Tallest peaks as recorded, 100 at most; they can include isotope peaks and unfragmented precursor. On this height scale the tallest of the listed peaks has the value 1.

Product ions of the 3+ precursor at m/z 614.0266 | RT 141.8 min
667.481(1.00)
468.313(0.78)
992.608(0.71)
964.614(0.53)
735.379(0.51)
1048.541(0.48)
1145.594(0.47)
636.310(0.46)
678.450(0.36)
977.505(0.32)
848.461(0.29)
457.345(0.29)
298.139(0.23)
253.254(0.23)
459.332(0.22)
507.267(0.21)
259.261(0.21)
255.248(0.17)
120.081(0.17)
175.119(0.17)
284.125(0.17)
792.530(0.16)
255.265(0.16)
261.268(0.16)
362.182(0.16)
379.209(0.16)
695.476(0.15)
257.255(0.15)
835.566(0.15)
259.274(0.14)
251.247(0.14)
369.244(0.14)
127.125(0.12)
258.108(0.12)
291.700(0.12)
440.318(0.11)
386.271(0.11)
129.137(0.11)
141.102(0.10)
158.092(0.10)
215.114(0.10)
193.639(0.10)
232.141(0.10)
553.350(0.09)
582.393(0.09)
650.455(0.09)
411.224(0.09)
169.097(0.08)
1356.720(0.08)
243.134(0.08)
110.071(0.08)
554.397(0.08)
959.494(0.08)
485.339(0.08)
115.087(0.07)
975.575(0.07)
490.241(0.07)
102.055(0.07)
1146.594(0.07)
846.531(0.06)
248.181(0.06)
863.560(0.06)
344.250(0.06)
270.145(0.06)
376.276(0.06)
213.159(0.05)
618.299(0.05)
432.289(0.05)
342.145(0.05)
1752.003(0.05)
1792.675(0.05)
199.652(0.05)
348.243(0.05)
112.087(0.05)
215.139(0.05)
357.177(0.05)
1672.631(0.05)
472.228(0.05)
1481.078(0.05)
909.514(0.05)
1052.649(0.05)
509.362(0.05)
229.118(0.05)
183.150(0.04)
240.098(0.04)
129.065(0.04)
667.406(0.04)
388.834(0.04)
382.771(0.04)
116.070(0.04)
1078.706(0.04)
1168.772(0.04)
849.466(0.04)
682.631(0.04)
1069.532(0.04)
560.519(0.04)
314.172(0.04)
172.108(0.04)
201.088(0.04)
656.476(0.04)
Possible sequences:
* [+229.1629]-RVPLPAELVEQFGR: 0.99
Theoretical neutral mass: 1839.0570 Da | Mass error: +0.6 ppm | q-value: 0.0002 | Measured neutral mass: 1839.058 Da
Labelled peaks:
175.119 y1
232.141 y2
379.209 y3
507.267 y4
636.310 y5
735.379 y6
848.461 y7
977.505 y8
1048.541 y9
1145.594 y10
386.271 b1
193.639 b1²⁺
485.339 b2
582.393 b3
291.700 b3²⁺
695.476 b4
348.243 b4²⁺
792.530 b5
863.560 b6
432.289 b6²⁺
992.608 b7
553.350 b8²⁺
667.406 b10²⁺
158.092 y1-NH3
215.114 y2-NH3
362.182 y3-NH3
490.241 y4-NH3
618.299 y5-H2O
959.494 y8-H2O
468.313 b2-NH3
678.450 b4-NH3
975.575 b7-NH3
457.345 a2
554.397 a3
667.481 a4
835.566 a6
964.614 a7
141.102 internal PA-CO
169.097 internal PA
201.088 internal AE
213.159 internal LV
215.139 internal EL-CO
229.118 internal VE
240.098 internal EQ-H2O
243.134 internal EL
258.108 internal EQ
298.139 internal PAE
314.172 internal AEL
357.177 internal VEQ
411.224 internal LPAE
102.055 Imm-E
112.087 Imm-R-NH3
120.081 Imm-F
127.125 reporter ion
129.137 reporter ion
849.466 y7 13C
1146.594 y10 13C

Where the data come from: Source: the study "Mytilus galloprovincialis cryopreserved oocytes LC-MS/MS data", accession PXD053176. The sample derives from Mytilus galloprovincialis. Enzymatic digestion was performed using trypsin. Tandem mass spectra were obtained on LTQ Orbitrap Elite.